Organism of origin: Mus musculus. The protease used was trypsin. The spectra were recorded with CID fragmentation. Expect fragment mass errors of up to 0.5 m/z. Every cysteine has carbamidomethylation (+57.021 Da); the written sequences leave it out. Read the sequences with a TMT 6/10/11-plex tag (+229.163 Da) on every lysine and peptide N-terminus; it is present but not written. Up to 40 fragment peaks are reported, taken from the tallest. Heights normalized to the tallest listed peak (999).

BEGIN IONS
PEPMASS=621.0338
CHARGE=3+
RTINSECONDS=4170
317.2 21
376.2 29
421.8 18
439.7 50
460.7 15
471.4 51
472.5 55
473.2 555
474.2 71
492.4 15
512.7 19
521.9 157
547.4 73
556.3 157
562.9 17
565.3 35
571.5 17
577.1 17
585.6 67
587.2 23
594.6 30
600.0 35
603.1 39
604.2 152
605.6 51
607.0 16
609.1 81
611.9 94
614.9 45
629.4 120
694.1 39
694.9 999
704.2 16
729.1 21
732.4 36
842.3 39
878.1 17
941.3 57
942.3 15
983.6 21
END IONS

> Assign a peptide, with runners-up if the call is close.
TIEGVIVTSQMPK - 99%

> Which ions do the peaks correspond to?
y1 at 376.2, b7++ at 471.4, y2 at 473.2, y2 iso1 at 474.2, b8++ at 521.9, b9-H2O++ at 556.3, b9++ at 565.3, y3-NH3 at 587.2, y3 at 604.2, b10++ at 629.4, b11++ at 694.9, y4 at 732.4, b6 at 842.3, b7 at 941.3, b7 iso1 at 942.3

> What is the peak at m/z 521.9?
The ion at m/z 521.9 is b8++, corresponding to the first 8 residues (TIEGVIVT), charge 2+.